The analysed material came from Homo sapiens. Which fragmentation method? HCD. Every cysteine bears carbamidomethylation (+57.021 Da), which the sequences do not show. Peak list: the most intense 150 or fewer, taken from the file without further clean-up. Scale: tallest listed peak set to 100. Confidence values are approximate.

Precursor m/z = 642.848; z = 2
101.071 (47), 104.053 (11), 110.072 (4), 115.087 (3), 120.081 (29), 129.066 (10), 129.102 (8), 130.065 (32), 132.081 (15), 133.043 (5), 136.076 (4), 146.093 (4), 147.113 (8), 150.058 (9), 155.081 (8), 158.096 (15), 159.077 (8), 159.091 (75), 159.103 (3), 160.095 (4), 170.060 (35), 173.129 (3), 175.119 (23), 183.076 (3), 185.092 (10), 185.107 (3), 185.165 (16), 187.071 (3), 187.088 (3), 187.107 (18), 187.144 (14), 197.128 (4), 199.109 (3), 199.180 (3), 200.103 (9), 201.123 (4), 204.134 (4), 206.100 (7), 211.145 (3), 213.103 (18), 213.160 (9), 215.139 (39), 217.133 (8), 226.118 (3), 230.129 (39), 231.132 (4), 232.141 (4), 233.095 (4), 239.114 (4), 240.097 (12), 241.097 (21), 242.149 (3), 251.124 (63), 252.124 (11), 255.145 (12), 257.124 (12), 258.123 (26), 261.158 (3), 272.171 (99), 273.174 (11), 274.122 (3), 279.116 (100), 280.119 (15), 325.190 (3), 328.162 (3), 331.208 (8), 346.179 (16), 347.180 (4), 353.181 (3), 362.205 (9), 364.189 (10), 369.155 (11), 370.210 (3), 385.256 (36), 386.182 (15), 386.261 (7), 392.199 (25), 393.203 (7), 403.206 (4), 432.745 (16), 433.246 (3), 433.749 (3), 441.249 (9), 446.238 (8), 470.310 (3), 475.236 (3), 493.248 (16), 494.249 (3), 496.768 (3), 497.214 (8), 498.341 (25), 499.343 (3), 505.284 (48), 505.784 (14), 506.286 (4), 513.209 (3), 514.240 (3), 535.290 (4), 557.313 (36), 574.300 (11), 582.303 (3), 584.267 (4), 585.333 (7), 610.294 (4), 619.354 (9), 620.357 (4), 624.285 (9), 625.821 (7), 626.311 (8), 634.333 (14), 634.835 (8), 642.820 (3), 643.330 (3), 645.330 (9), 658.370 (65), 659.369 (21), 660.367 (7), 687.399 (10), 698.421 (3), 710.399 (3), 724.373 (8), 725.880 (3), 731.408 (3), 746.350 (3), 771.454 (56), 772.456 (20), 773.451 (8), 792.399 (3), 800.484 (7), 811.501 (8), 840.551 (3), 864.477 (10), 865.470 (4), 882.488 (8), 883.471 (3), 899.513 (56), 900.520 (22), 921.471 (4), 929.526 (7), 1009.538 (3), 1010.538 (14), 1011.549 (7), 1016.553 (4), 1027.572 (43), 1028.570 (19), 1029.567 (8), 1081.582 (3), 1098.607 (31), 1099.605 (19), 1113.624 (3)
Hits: {"WAQQLCLLPR": "high, 99%"}
Calculated mass: 1283.6809 Da
Explained intensity: 45%
Cleavages seen: 9 of 9
Protein: Ral GTPase-activating protein subunit beta (RALGAPB, Q86X10)
Precursor neutral mass: 1283.681 Da
Peak identities:
  272.171 y2
  159.091 immonium W
  658.370 y5
  899.513 y7
  771.454 y6
  101.071 immonium Q
  1027.572 y8
  230.129 a2
  385.256 y3
  1098.607 y9
  258.123 b2
  498.341 y4
  175.119 y1
  900.520 y7 isotope
  659.369 y5 isotope
  772.456 y6 isotope
  1099.605 y9 isotope
  1028.570 y8 isotope
  386.182 b3
  1010.538 y8-NH3
  634.333 parent-NH3++
  255.145 y2-NH3
  273.174 y2 isotope
  369.155 b3-NH3
  441.249 AQQL internal
  1029.567 y8 2nd isotope
  634.835 parent-NH3++ isotope
  882.488 y7-NH3
  497.214 b4-NH3
  386.261 y3 isotope
  1011.549 y8-NH3 isotope
  660.367 y5 2nd isotope
  133.043 immonium C(cam)
  160.095 immonium W isotope
  610.294 b5-NH3
  231.132 a2 isotope
  1081.582 y9-NH3
  328.162 AQQ internal
  370.210 QQL internal
  514.240 b4
  499.343 y4 isotope